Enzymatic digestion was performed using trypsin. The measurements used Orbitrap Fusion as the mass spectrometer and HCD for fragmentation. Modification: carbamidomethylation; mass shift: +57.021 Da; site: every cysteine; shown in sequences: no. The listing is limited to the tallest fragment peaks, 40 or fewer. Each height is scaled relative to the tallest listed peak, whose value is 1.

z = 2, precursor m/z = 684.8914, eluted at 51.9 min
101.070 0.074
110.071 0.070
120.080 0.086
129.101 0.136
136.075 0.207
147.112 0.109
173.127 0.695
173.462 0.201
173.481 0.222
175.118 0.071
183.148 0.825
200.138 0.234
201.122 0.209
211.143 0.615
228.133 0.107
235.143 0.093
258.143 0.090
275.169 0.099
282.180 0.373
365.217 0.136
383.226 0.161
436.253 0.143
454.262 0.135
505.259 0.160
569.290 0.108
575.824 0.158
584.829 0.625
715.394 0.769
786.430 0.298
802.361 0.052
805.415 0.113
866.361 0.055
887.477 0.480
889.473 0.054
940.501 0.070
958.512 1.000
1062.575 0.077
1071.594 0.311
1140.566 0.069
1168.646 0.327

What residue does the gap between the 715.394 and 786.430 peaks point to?
They sit 71.036 apart, and that matches alanine (A) (residue mass 71.037).

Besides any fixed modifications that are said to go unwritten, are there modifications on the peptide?
No modification to report.

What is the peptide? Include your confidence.
1. TVPLATAPITEQK (99%)

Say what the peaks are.
imm Q at 101.070; y(1)-H2O at 129.101; y(1) at 147.112; a(2) at 173.127; internal-PL-CO at 183.148; b(2) at 201.122; internal-PL at 211.143; y(2)-NH3 at 258.143; y(2) at 275.169; internal-PLA at 282.180; internal-PLAT at 383.226; internal-PLATA at 454.262; y(4) at 505.259; internal-PITEQ at 569.290; y(11)-H2O^2+ at 575.824; y(11)^2+ at 584.829; y(6) at 715.394; y(7) at 786.430; y(8) at 887.477; y(9)-H2O at 940.501; y(9) at 958.512; y(10) at 1071.594; y(11) at 1168.646